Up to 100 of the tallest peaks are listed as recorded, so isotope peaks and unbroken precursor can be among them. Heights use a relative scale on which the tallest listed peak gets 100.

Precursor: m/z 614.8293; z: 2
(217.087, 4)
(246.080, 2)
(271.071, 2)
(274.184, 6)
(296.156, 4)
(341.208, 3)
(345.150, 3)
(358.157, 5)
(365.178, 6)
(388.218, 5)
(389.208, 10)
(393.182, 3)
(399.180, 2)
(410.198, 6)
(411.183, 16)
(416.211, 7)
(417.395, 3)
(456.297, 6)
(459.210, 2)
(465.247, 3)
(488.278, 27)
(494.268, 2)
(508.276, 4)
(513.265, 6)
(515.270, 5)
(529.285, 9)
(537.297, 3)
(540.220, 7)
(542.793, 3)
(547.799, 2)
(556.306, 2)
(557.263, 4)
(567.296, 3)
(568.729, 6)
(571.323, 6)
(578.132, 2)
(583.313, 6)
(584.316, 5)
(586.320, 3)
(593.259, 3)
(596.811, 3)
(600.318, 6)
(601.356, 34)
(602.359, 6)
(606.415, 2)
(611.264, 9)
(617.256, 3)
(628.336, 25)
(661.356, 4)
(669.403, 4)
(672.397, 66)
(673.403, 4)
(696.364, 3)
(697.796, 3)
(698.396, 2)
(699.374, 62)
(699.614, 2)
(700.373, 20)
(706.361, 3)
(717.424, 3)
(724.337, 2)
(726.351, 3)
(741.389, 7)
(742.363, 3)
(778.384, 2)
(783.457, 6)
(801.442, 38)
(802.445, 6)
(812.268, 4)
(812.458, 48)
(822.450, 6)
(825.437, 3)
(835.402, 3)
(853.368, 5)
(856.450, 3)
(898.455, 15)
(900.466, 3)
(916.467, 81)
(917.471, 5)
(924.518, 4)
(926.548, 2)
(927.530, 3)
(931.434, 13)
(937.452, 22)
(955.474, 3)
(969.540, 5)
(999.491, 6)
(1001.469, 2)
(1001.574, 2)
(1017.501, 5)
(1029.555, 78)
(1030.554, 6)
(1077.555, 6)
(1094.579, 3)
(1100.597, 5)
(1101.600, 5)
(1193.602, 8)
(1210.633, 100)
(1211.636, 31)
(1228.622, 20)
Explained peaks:
274.18 → y_2
389.21 → y_3
488.28 → y_4
601.36 → y_5
672.40 → y_6
801.44 → y_7
916.47 → y_8
1029.56 → y_9
515.27 → y_9++
1100.60 → y_10
557.26 → b_5
741.39 → b_7
955.47 → b_9
898.46 → y_8-H2O
296.16 → b_3-NH3
410.20 → b_4-H2O
411.18 → b_4-NH3
540.22 → b_5-NH3
611.26 → b_6-NH3
724.34 → b_7-NH3
822.45 → b_8-H2O
937.45 → b_9-H2O
358.16 → internal LDE
602.36 → y_5 13C
673.40 → y_6 13C
802.45 → y_7 13C
917.47 → y_8 13C
1030.55 → y_9 13C
1101.60 → y_10 13C
Best hit: QALDEAIVDVR
Certainty: 99%
Other contenders: none
PTMs: none | Molecular formula: C52H89N15O19 | Calculated monoisotopic mass: 1227.6459 Da | Error: -1.5 ppm | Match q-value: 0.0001 | Protein match: Uncharacterized protein (PDIGIT_LOCUS3562, A0A9W4U6V5) | Location: 762-772 | Taxon: Periconia digitata | Measured neutral mass: 1227.644 Da | Residues the ladder does not order: V10-R11

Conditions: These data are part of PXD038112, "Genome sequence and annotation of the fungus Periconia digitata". The sample was sourced from Periconia digitata. Sample details: strain: Y3 (CNCM I-4278); material: mycelium. The enzyme used for digestion was trypsin. Mass spectrometer used: timsTOF Pro.